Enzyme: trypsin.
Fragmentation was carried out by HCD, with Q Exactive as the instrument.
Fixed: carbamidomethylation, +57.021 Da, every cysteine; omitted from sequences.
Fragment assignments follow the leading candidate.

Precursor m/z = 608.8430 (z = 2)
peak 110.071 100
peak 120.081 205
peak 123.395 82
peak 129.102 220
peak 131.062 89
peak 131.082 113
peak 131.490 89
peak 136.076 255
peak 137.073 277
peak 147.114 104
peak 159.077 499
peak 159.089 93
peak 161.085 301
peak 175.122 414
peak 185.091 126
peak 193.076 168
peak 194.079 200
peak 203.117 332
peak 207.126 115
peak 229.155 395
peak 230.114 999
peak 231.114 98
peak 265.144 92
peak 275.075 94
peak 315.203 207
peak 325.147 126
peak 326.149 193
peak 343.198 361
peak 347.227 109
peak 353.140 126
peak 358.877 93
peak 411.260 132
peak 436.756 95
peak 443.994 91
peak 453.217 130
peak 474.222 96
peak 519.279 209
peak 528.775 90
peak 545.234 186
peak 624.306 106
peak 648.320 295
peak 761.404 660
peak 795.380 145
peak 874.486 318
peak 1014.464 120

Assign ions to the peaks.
[(147.11, "y1+"), (347.23, "y3+"), (519.28, "y5+"), (648.32, "y6+"), (761.40, "y7+"), (874.49, "y8+"), (159.08, "b2+"), (230.11, "b3+"), (343.20, "b4+"), (129.10, "y1-H2O+"), (131.08, "a2+"), (315.20, "a4+")]

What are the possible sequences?
#1 TGALLLEGDSIK | high

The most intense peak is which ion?
The annotation at m/z 230.114 is b3+, which stands for the first 3 residues (TGA), charge 1+.

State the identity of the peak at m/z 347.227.
The signal at m/z 347.227 corresponds to y3+, namely the last 3 residues (SIK), charge 1+.

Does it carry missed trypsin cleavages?
The peptide contains none.

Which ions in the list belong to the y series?
y1, y3, y5, y6, y7 and y8.